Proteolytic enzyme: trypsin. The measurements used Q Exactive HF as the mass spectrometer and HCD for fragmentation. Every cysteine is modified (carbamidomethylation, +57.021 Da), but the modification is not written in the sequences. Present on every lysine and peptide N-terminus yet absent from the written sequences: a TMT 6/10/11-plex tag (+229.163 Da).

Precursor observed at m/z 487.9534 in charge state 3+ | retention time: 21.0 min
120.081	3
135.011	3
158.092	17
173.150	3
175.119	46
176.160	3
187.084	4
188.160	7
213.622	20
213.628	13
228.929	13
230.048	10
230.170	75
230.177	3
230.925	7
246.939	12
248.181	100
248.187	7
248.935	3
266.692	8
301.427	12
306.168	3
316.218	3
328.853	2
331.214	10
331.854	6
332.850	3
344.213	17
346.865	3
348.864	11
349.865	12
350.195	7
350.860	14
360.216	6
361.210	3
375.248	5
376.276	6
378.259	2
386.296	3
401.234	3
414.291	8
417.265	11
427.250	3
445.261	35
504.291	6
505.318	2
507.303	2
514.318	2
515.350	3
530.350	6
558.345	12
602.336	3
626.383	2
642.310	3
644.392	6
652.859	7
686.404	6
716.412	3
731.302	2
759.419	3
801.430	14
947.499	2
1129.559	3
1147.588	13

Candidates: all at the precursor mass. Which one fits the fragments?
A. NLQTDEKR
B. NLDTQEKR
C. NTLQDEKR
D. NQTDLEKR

NTLQDEKR, labeled C. Matches (b and y ions) = 6 for A, 5 for B, 8 for C and 6 for D.

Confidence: almost certain, 99%
Annotation: 230.17: cleaved tag; 175.12: y1; 445.26: b2; 344.21: b1; 158.09: y1-NH3; 801.43: b5; 558.35: b3; 417.27: a2; 331.21: y3 2+; 266.69: y2 2+; 530.35: a3; 686.40: b4; 644.39: y3-NH3; 515.35: y2-NH3; 316.22: a1; 759.42: y4-NH3; 427.25: b2-H2O; 602.34: internal DEK